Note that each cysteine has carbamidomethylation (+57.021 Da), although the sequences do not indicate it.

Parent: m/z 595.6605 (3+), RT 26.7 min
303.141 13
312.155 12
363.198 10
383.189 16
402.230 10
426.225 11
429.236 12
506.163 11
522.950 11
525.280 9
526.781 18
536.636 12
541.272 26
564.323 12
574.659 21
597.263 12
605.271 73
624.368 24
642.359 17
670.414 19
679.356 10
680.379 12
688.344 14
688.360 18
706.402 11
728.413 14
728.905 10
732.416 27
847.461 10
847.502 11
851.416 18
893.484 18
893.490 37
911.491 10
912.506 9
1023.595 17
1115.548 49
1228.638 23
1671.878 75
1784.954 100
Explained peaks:
| m/z | ion |
|---|---|
| 605.271 | y5 |
| 303.141 | y5++ |
| 1115.548 | y10 |
| 1228.638 | y11 |
| 728.413 | y13++ |
| 1671.878 | y15 |
| 429.236 | b4 |
| 670.414 | b6 |
| 541.272 | y5-CH4SO |
| 312.155 | b3-H2O |
| 1784.954 | parent |
Peptide matches: {"ISEVKLPEGVKPAM(+15.99)DR": "fairly confident, 90%"}
Monoisotopic mass: 1783.9502 Da
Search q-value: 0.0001
Protein match: Large ribosomal subunit protein bL25 (rplY, B8GZU9)
Protein's organism: Caulobacter vibrioides
Neutral mass: 1783.960 Da
Apparently also in the isolation window: GPRPGVPAAAPATPEIQR, charge 3, m/z 595.66; its peaks: b6 564.323, y5 642.359, b8 732.416, y8 911.491

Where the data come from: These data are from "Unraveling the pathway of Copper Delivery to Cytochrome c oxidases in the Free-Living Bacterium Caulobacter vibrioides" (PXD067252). The sample under study is from Caulobacter vibrioides NA1000. Sample details: strain: NA1000; material: whole cells. Protease used: trypsin. Instrument for these spectra: timsTOF Pro.